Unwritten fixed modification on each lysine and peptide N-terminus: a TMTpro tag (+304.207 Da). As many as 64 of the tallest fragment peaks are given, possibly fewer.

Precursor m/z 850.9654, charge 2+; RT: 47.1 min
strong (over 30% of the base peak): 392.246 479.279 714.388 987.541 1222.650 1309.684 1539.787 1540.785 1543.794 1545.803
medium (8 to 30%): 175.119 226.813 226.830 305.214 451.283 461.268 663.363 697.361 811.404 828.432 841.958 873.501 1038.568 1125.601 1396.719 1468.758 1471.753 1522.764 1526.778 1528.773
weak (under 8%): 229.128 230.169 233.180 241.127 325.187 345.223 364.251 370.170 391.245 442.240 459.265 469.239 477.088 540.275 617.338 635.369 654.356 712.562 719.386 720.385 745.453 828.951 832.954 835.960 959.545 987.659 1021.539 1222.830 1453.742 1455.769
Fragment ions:
y1 +R 175.12
y3 +VA 345.22
y4 +N 459.27
y6 +GT 617.34
y7 +P 714.39
y8 +N 828.43
y10 +PL 1038.57
y11 +S 1125.60
y12 +P 1222.65
y13 +S 1309.68
b1 +S 392.25
b2 +S 479.28
b4 +PS 663.36
b6 +PL 873.50
b7 +N 987.54
b12 1455.77
y2-NH3 229.13
y4-NH3 442.24
y7-NH3 697.36
y8-NH3 811.40
y10-NH3 1021.54
b2-H2O 461.27
a1 364.25
a2 451.28
a4 635.37
a7 959.55
precursor-H2O++ 841.96
internal PLN 325.19
internal NPGT 370.17
internal PGTNV 469.24
internal PGTNVA 540.28
whole tag 305.21
Putative peptide: SSPSPLNPGTNVAR, confident, 99%
Molecular formula: C66[13C]7H122N20[15N]2O24
Error: -0.9 ppm
Intensity explained: 48%
Cleavages seen: 11 of 13
Measured neutral mass: 1699.916 Da
Peptide ends: one end was not made by the enzyme
Stretches of unproven order: P5-L6, G9-T10

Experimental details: Proteolysis was carried out with trypsin. Which instrument? Orbitrap Fusion Lumos.